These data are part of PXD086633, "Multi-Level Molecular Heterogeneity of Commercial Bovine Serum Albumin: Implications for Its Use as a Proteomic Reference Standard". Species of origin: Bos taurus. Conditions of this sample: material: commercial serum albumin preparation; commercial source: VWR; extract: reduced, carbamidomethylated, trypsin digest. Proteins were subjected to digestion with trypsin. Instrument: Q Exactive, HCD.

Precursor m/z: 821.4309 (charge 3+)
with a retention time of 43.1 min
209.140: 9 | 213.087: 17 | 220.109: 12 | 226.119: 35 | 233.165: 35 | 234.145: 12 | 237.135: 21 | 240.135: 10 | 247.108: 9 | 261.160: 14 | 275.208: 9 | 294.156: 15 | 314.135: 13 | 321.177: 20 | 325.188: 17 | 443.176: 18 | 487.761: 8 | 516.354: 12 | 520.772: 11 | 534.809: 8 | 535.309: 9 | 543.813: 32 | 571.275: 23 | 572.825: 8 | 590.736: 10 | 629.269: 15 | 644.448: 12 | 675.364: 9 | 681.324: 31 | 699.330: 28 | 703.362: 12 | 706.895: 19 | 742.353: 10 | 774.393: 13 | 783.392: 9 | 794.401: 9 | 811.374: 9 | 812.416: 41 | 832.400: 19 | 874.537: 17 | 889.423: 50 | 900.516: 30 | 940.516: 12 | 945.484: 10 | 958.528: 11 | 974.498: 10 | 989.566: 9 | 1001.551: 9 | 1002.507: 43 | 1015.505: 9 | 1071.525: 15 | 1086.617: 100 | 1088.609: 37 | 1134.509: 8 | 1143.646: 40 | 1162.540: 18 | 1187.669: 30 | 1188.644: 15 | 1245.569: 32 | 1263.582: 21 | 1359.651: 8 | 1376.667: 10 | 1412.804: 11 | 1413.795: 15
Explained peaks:
  275.208 y2 +KK
  516.354 y4 +QI
  644.448 y5 +K
  874.537 y7 +TE
  989.566 y8 +D
  1086.617 y9 +P
  543.813 y9 2+
  261.160 b2 +LF
  703.362 b5 +TFH[Carbamidomethyl]
  774.393 b6 +A
  889.423 b7 +D
  1002.507 b8 +I
  1162.540 b9 +C[Carbamidomethyl]
  1263.582 b10 +T
  1376.667 b11 +L
  534.809 y9-H2O 2+
  1245.569 b10-H2O
  233.165 a2
  675.364 a5
  314.135 int(PDT)
  443.176 int(PDTE)
  571.275 int(PDTEK)
  699.330 int(PDTEKQ)
  535.309 y9-H2O 2+ 13C
Candidates, best first:
#1 LFTFH[Carbamidomethyl]ADIC[Carbamidomethyl]TLPDTEKQIKK (confidence 70%)
#2 another sequence or form (confidence 30%)